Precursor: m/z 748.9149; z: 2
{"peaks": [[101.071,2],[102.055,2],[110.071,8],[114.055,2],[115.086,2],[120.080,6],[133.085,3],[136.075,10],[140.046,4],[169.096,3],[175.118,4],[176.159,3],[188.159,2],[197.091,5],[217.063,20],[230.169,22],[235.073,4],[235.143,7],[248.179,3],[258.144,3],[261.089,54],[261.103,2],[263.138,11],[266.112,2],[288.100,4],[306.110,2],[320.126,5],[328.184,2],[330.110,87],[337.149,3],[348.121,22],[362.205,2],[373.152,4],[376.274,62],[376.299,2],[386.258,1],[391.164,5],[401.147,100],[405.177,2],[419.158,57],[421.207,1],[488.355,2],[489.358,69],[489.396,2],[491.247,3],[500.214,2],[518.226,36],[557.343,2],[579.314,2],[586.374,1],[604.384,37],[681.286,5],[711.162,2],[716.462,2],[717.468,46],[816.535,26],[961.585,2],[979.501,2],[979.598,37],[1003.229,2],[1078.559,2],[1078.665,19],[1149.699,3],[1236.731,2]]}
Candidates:
  [Acetyl]-AM[Oxidation]SAVYVLDIK[TMT6plex]: 0.99
Formula: C65[13C]4H114N13[15N]O20S
Error: -0.4 ppm
Share of listed intensity explained: 92%
Cleavages seen: 10 of 10
Observed mass: 1495.815 Da
Residues whose order the peaks leave open: none
Ions assigned:
376.274	y1
489.358	y2
604.384	y3
717.468	y4
816.535	y5
979.598	y6
1078.665	y7
1149.699	y8
1236.731	y9
114.055	b1
261.089	b2
348.121	b3
419.158	b4
518.226	b5
681.286	b6
586.374	y3-H2O
961.585	y6-H2O
197.091	b2-CH4SO
330.110	b3-H2O
401.147	b4-H2O
500.214	b5-H2O
320.126	a3
391.164	a4
217.063	int M[Oxidation]S-H2O
235.073	int M[Oxidation]S
235.143	int VY-CO
258.144	int SAV
263.138	int VY
288.100	int M[Oxidation]SA-H2O
306.110	int M[Oxidation]SA
328.184	int VLD
362.205	int VYV
405.177	int M[Oxidation]SAV
421.207	int SAVY
491.247	int YVLD
136.075	imm. Y
230.169	tag ion

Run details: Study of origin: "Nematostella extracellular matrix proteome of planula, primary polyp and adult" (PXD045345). Origin (species): Nematostella vectensis. Sample conditions: material: decellularized mesoglea (extracellular matrix). Digest: trypsin. Which instrument? Q Exactive.